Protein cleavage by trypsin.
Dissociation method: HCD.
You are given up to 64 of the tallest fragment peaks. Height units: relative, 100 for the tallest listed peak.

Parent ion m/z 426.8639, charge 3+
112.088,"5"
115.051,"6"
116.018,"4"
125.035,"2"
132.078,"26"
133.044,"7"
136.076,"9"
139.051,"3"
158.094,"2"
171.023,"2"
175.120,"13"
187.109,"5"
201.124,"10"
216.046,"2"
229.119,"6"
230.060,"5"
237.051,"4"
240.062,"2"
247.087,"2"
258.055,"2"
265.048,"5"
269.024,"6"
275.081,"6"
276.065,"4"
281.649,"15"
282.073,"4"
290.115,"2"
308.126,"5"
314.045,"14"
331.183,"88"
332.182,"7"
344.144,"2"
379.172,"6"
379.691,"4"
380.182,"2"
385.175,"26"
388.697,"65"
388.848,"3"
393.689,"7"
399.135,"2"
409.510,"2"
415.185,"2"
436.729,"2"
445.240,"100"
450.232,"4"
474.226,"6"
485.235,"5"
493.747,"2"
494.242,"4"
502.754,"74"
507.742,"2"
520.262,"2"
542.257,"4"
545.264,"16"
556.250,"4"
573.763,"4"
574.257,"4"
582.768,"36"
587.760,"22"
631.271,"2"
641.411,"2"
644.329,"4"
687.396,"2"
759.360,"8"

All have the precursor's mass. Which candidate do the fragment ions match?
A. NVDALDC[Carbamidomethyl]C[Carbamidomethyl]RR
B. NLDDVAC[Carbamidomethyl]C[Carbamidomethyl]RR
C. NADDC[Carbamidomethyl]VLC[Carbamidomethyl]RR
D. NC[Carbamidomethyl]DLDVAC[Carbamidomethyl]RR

D, sequence NC[Carbamidomethyl]DLDVAC[Carbamidomethyl]RR. Matching b and y ions: 2 for A, 2 for B, 2 for C and 8 for D.

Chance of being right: 99%
Peak identities: {"y1 +R": 175.12, "y4++ +AC[Carbamidomethyl]R": 281.65, "y5++ +V": 331.18, "y6++ +D": 388.70, "y7++ +L": 445.24, "y8++ +D": 502.75, "y9++ +C[Carbamidomethyl]": 582.77, "y9+++": 388.85, "b2 +NC[Carbamidomethyl]": 275.08, "y1-NH3": 158.09, "y3-NH3": 474.23, "y4-NH3": 545.26, "y5-NH3": 644.33, "y6-NH3": 759.36, "y6-H2O++": 379.69, "y6-NH3++": 380.18, "y7-NH3++": 436.73, "y8-H2O++": 493.75, "y8-NH3++": 494.24, "y9-H2O++": 573.76, "y9-NH3++": 574.26, "b2-NH3": 258.06, "a2": 247.09, "DL-CO internal": 201.12, "DL internal": 229.12, "C[Carbamidomethyl]D internal": 276.07, "imm(R-NH3)": 112.09, "imm(C(cam))": 133.04}